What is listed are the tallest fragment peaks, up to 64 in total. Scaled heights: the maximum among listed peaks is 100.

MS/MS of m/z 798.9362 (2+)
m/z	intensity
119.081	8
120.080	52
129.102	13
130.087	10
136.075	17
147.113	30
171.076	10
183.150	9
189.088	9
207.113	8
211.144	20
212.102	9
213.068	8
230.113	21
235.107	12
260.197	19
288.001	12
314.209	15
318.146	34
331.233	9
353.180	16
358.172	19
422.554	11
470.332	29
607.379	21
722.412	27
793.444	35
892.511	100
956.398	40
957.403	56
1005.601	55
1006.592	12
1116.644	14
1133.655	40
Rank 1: FSTQQIVADYLALK - secure, 99%
Modified residues: none; Molecular formula: C74H117N17O22; Precursor mass error: +1.2 ppm; Explained intensity: 71%; Bond coverage: 10 of 13; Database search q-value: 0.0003; Protein: DUF3347 domain-containing protein (Fjoh_3067, A5FFC9); Precursor neutral mass: 1595.858 Da; Residues whose order the peaks leave open: F1-S2, T3-Q4, Y10-L11
Annotated peaks:
119.081	8	unknown
120.080	52	F immonium
129.102	13	y1-H2O
130.087	10	y1-NH3
136.075	17	Y immonium
147.113	30	y1
171.076	10	internal-ST-H2O
183.150	9	unknown
189.088	9	internal-ST
207.113	8	a2
211.144	20	unknown
212.102	9	internal-TQ-H2O
213.068	8	unknown
230.113	21	internal-TQ
235.107	12	b2
260.197	19	y2
288.001	12	unknown
314.209	15	y3-NH3
318.146	34	b3-H2O
331.233	9	y3
353.180	16	unknown
358.172	19	internal-TQQ
422.554	11	unknown
470.332	29	unknown
607.379	21	y5
722.412	27	y6
793.444	35	y7
892.511	100	y8
956.398	40	unknown
957.403	56	unknown
1005.601	55	y9
1006.592	12	unknown
1116.644	14	unknown
1133.655	40	y10

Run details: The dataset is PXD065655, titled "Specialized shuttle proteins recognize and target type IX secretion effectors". Sampled organism(s): Flavobacterium johnsoniae. The study asks which PorP/SprF-like shuttle proteins recognize Type B C-terminal domains (CTDs) of type IX secretion substrates in Flavobacterium johnsoniae. Strains producing sfGFP fused to various CTDs, or periplasmic sfGFP as a control, were cross-linked and anti-GFP pull-downs were analysed by label-free quantitative proteomics, with three biological replicates each injected three times. Sample details: strain: CJ1827 (streptomycin-resistant derivative of ATCC 17061); material: cell lysate; medium: Casitone Yeast Extract (CYE); extract: anti-GFP co-immunoprecipitation after DSSO cross-linking. Cleavage enzyme: trypsin. Analysis was carried out on Q Exactive Plus. Fragment peaks have been charge-reduced to 1+ wherever their charge could be determined.